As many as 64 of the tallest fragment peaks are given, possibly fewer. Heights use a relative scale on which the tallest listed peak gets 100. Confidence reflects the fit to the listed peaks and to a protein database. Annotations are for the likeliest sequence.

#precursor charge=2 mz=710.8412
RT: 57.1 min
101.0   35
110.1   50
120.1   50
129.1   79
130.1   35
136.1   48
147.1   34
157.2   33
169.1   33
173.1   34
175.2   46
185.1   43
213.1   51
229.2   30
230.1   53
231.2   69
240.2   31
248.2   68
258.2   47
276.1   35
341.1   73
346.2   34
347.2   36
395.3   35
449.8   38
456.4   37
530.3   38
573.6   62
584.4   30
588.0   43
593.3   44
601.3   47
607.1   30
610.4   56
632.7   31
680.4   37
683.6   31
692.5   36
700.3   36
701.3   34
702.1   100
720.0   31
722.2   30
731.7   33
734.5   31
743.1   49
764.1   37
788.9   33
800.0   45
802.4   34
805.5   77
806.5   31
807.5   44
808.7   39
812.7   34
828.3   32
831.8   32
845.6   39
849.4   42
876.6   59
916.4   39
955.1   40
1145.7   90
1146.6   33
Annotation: 702.1: p-18(2+) | 1145.7: y10 | 805.5: y7 | 248.2: a2 | 573.6: y10(2+) | 120.1: immonium F | 593.3: y5 | 347.2: y3 | 276.1: b2 or y2 | 101.0: a1 | 147.1: y1 | 1146.6: y10 M+1 | 828.3: b7 | 806.5: y7 M+1
Possible sequences:
1. QFPDQPDFVAEK, 99%
Molecular formula: C65H93N15O21
Theoretical neutral mass: 1419.6670 Da
Precursor mass error: +0.6 ppm
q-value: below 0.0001
Taxon: Toxoplasma gondii
Order taken from the database: Q1-F2, P3-Q5, P6-D7, F8-V9, A10-E11

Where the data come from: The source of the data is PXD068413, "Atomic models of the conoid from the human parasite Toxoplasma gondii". The biological source of the sample is Toxoplasma gondii. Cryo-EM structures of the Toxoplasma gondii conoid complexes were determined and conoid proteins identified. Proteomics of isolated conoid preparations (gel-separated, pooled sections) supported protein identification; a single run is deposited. Protein digestion was performed with trypsin. MS/MS acquired on Orbitrap Eclipse. Fragment masses are of low resolution, good to about 0.5 m/z.